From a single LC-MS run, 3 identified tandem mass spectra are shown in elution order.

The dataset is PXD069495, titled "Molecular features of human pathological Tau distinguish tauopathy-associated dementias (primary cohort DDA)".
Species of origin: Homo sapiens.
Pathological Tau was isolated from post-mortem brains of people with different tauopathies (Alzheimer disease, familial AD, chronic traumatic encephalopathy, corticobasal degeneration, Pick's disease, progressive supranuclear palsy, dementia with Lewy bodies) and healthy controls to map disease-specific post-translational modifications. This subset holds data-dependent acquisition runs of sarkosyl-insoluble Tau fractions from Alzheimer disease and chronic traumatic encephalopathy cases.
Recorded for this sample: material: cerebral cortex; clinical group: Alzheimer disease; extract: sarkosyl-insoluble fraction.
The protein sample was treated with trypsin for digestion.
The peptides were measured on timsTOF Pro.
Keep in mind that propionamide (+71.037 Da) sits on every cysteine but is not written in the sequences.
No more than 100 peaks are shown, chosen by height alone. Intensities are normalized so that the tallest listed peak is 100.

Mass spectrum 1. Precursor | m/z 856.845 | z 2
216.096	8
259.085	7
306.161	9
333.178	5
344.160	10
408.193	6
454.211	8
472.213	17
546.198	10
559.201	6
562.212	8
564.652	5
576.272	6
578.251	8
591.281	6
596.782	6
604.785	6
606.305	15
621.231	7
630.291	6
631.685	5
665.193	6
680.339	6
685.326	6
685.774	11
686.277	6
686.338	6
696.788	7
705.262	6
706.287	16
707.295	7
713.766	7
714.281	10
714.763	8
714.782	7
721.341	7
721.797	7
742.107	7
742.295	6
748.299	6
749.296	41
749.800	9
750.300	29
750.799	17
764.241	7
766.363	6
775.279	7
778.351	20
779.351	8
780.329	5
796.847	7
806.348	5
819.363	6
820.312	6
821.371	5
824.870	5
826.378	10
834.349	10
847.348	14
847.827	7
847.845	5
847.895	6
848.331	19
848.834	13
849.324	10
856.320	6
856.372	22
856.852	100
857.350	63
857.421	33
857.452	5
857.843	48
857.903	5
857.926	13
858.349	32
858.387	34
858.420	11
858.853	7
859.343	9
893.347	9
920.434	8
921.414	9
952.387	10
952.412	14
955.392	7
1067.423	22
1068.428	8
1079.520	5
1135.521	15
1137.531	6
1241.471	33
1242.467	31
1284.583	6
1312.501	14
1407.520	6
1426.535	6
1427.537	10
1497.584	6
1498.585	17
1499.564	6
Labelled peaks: 216.096 is b(2), 306.161 is y(2), 344.160 is b(4), 454.211 is b(6)-H2O, 472.213 is b(6), 606.305 is y(5), 621.231 is y(10)^2, 705.262 is y(13)-NH3^2, 713.766 is y(13)^2, 721.341 is y(6), 749.296 is y(14)^2, 749.800 is y(14)^2 isotope, 778.351 is y(7), 779.351 is y(7) isotope, 847.827 is precursor-H2O^2, 848.331 is precursor-NH3^2, 848.834 is precursor-NH3^2 isotope, 952.387 is y(8), 1067.423 is y(9), 1068.428 is y(9) isotope, 1241.471 is y(10), 1242.467 is y(10) isotope, 1312.501 is y(11), 1407.520 is b(14), 1426.535 is y(13), 1497.584 is y(14)
Proposed peptide: SQAGGACDCGDSNVMR (0.99)
Molecular formula: C63H105N23O27S3 | Matched intensity: 28% | Taxon: Homo sapiens

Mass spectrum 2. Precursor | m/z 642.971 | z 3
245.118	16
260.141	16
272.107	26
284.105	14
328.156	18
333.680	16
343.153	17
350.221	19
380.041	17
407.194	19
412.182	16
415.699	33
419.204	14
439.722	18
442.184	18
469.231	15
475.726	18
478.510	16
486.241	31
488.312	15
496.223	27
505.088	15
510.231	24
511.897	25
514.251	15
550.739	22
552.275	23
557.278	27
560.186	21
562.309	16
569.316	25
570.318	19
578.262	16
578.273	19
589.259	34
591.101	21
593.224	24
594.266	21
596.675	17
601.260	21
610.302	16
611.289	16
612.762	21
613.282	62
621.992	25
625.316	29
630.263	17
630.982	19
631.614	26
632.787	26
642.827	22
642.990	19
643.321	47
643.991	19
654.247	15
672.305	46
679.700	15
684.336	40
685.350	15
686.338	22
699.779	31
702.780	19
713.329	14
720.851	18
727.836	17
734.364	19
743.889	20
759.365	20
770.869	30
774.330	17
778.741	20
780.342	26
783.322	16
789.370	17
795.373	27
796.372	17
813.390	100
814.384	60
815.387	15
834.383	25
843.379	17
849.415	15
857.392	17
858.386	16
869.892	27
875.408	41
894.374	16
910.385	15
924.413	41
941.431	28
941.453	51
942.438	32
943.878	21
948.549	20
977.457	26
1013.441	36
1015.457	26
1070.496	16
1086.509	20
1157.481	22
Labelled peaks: 407.194 is y(7)^2, 557.278 is b(5), 569.316 is y(5), 570.318 is y(5) isotope, 672.305 is b(6), 684.336 is y(6), 727.836 is y(12)-NH3^2, 795.373 is y(7)-H2O, 796.372 is y(7)-H2O isotope, 813.390 is y(7), 924.413 is y(8)-NH3, 941.453 is y(8)
Proposed peptide: APCITDWQQEDGTVHR (0.90)
Molecular formula: C81H123N25O28S | Matched intensity: 18% | Taxon: Homo sapiens

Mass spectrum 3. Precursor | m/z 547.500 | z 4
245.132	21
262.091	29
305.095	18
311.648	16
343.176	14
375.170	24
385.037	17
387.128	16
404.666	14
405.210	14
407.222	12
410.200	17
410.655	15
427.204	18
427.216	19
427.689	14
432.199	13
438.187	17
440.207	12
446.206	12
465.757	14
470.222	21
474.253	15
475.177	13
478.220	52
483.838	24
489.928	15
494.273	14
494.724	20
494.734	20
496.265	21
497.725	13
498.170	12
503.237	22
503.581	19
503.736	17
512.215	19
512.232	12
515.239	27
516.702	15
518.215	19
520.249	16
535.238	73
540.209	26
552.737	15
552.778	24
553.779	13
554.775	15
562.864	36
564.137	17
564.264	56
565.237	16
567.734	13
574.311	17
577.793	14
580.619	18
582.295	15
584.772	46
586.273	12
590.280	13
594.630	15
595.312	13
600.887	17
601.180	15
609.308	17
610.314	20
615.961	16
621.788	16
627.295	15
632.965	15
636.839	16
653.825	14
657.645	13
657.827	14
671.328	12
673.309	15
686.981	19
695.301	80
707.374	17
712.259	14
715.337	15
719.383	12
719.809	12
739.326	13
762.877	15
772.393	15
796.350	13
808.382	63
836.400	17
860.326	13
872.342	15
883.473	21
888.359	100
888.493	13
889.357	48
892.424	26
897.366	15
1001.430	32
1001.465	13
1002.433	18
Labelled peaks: 375.170 is int NM(+15.99)L, 427.204 is y(3), 478.220 is y(7)^2, 498.170 is b(4)-H2O, 503.237 is y(8)-CH4SO^2, 503.736 is y(8)-CH4SO^2 isotope, 515.239 is y(16)^4, 535.238 is y(8)^2, 564.264 is y(4), 584.772 is y(9)^2, 615.961 is y(14)^3, 695.301 is y(5), 762.877 is y(12)^2, 808.382 is y(6), 836.400 is y(13)^2, 888.359 is b(7)-H2O, 889.357 is b(7)-H2O isotope, 1001.430 is b(8)-H2O, 1002.433 is b(8)-H2O isotope
Proposed peptide: EPDCFKDIVNM(+15.99)LMHHDR (0.99)
Molecular formula: C92H143N27O29S3 | Matched intensity: 36% | Taxon: Homo sapiens